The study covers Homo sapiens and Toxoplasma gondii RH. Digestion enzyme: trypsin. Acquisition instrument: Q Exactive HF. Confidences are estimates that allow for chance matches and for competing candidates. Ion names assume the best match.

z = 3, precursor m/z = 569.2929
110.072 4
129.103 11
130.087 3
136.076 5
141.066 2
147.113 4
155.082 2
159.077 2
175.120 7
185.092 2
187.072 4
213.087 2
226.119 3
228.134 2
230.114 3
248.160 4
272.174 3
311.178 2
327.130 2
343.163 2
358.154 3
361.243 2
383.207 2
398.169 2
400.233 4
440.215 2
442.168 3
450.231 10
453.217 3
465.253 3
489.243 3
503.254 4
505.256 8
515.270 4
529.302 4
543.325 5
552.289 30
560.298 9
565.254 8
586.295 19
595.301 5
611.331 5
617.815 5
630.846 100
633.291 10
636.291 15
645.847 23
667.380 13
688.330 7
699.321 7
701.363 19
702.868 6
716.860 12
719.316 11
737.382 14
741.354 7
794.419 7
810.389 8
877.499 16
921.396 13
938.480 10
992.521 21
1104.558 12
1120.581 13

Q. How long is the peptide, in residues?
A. Number of residues: 16.

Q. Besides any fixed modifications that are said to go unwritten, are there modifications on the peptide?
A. No.

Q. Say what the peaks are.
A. y1 +K (147.113) | y2 +T (248.160) | y3 +L (361.243) | y8 (877.499) | y9 +D (992.521) | y10 +Q (1120.581) | y12²⁺ +AV (645.847) | b2 +AD (187.072) | y1-H2O (129.103) | y1-NH3 (130.087) | y10-NH3²⁺ (552.289) | y13-NH3²⁺ (701.363) | b4-H2O (398.169) | a2 (159.077) | VQD internal (343.163)

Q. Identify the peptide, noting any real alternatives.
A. ADTQAVQDSSKDVLTK
P(correct): 99%
Competing matches: none

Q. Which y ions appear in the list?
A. y1, y2, y3, y8, y9, y10 and y12.

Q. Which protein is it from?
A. Cyst matrix protein (BN1205_017540, B9Q5Z1, Toxoplasma gondii), residues 393 to 408.

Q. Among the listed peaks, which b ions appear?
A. b2.

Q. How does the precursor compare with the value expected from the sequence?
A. Referenced to the computed m/z of 569.2916, the error is +2.3 ppm.